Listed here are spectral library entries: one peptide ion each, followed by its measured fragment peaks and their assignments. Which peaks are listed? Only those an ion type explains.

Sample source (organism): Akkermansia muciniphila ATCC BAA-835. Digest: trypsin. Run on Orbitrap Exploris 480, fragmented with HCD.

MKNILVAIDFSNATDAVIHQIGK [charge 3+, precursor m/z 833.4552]
104.053 11 M immonium
110.071 12 H immonium
120.081 28 F immonium
129.102 100 y1-H2O+
200.139 12 int(NI-CO)
204.134 29 y2+
228.134 21 int(NI)
260.143 35 b2+
284.196 12 int(LVA)
300.156 15 int(AID)
317.218 14 y3+
341.219 25 int(NIL)
374.185 35 b3+
440.286 13 int(NILV)
445.278 19 y4+
487.270 33 b4+
541.307 11 y10++
582.336 59 y5+
600.353 26 b5+
695.421 42 y6+
699.424 36 b6+
750.898 11 y14++
770.461 28 b7+
794.491 20 y7+
808.406 15 y15++
864.949 12 y16++
865.530 26 y8+
883.545 18 b8+
900.469 31 y17++
950.006 27 y18++
980.555 36 y9+
998.563 18 b9+
1006.539 21 y19++
1081.596 47 y10+
1152.644 20 y11+
1266.682 18 y12+
1353.718 22 y13+
1616.810 12 b15-NH3+
Reliability: 99%

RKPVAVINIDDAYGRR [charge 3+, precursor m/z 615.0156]
112.087 15 R-NH3 immonium
157.108 17 y1-H2O+
175.119 46 y1+
311.674 89 y5++
326.217 12 b6++
369.188 81 y6++
483.244 11 y8++
609.013 15 precursor-H2O+++
609.339 100 precursor-NH3+++
651.430 19 b6+
779.919 50 y14++
834.962 21 b15++
835.377 19 y7-NH3+
843.968 47 y15++
852.397 13 y7+
878.557 19 b8+
1062.492 12 y9-NH3+
1106.668 38 b10+
1221.694 37 b11+
Reliability: 99%

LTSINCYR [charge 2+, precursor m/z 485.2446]
136.076 18 Y immonium
173.128 8 int(SI-CO)
175.119 6 y1+
187.144 27 a2+
197.128 8 b2-H2O+
201.121 5 int(SI)
215.139 15 b2+
284.161 8 b3-H2O+
441.192 5 y3+
538.207 5 y4-NH3+
555.234 37 y4+
668.317 18 y5+
738.324 3 y6-NH3+
755.350 100 y6+
838.386 2 y7-H2O+
856.398 39 y7+
Reliability: 99%